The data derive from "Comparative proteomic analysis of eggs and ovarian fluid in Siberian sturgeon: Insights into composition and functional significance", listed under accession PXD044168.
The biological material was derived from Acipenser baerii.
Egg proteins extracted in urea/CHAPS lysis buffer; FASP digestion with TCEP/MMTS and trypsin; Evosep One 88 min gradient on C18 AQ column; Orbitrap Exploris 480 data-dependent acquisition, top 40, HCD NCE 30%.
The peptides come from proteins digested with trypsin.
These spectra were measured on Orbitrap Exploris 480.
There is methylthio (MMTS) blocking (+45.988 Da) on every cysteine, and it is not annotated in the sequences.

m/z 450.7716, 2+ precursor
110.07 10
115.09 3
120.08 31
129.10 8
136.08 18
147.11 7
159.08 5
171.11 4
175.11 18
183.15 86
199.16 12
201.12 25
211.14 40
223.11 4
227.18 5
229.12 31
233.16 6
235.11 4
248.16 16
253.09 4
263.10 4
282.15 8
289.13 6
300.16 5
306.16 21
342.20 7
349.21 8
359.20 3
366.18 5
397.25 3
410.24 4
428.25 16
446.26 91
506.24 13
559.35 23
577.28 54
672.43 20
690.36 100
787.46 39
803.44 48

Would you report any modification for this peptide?
No, there is none to report.

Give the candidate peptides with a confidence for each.
IDILPTTK
Conf.: 99%

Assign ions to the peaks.
147.11 -> y1+ | 248.16 -> y2+ | 349.21 -> y3+ | 446.26 -> y4+ | 559.35 -> y5+ | 672.43 -> y6+ | 787.46 -> y7+ | 229.12 -> b2+ | 342.20 -> b3+ | 129.10 -> y1-H2O+ | 428.25 -> y4-H2O+ | 201.12 -> a2+ | 282.15 -> int. PTT-H2O | 300.16 -> int. PTT

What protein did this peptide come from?
Vitellogenin (EOD39_13742, A0A662YPA3, Acipenser ruthenus), residues 1323 to 1330 (shared; other genes: 2).

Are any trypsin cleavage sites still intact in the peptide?
No missed sites.

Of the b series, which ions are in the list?
b2 and b3.